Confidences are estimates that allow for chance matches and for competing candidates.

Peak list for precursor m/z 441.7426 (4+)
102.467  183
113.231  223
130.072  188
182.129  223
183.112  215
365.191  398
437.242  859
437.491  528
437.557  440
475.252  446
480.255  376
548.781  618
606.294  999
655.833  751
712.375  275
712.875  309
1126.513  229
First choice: QVILVDHNERGQSIR
Match confidence: 90%
Elemental formula: C74H126N26O24; Calculated monoisotopic mass: 1762.9438 Da; Precursor error: -1.4 ppm; Matched intensity: 77%; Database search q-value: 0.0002; Source protein: inorganic diphosphatase (CPZ25_018565, A0A4P9CE84); Organism: Eubacterium maltosivorans; Neutral mass: 1762.941 Da; Order not shown by the fragments: Q1-I3, N8-R15
Assigned peaks:
437.242  precursor-H2O⁴⁺
437.491  precursor-NH3⁴⁺
437.557  y11³⁺
475.252  y12³⁺
480.255  y8²⁺
548.781  y9²⁺
606.294  y10²⁺
655.833  y11²⁺
712.375  y12²⁺
712.875  y12²⁺ isotope

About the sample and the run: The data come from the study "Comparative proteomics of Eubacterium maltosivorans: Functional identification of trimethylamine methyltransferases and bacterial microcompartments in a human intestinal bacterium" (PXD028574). Species sampled: Eubacterium maltosivorans. Sample details: material: cells; medium: basal medium with 2.5 g/L peptone and 2.5 g/L yeast extract; time: late exponential phase. The proteins were cleaved with trypsin. MS instrument: Orbitrap Exploris 480 | fragmentation: HCD.